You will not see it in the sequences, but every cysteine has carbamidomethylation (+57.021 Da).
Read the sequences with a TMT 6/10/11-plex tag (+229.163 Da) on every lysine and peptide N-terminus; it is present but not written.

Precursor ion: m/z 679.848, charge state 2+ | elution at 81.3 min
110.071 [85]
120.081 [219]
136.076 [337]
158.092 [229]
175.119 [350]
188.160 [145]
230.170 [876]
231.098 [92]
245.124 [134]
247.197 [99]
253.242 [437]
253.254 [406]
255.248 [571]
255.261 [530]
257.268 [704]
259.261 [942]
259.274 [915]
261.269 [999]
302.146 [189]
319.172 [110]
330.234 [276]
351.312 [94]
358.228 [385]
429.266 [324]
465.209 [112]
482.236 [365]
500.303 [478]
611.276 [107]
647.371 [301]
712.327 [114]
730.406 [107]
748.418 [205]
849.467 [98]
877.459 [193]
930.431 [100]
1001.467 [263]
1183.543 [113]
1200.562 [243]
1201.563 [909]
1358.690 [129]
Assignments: immonium F (120.081) | immonium Y (136.076) | y1-NH3 (158.092) | y1 (175.119) | cleaved tag (230.170) | y2-NH3 (245.124) | y3-NH3 (302.146) | y3 (319.172) | a1 (330.234) | b1 (358.228) | b2 (429.266) | y4-NH3 (465.209) | y4 (482.236) | b3 (500.303) | y5 (611.276) | b4 (647.371) | y6 (712.327) | b5-H2O (730.406) | b5 (748.418) | a6 (849.467) | b6 (877.459) | y8 (930.431) | y9 (1001.467) | prec (1358.690)
Putative IDs:
  QAAFTEYGSR: 99%
Modified residues: only the fixed ones | Elemental formula: C57[13C]4H92N15[15N]O19 | Calculated mass: 1357.6829 Da | Explained intensity: 45% | Backbone bonds with an ion: 8 of 9 | Protein match: Alanine--glyoxylate aminotransferase (MGAL_10B063802, A0A8B6CXJ2) | Position in protein: 66-75 | Organism: Mytilus galloprovincialis | Neutral mass: 1357.681 Da | Residues whose order the peaks leave open: G8-S9

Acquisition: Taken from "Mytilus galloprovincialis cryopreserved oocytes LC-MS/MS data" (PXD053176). Sample: Mytilus galloprovincialis. For digestion, trypsin was used. Measurements were performed with LTQ Orbitrap Elite as the instrument.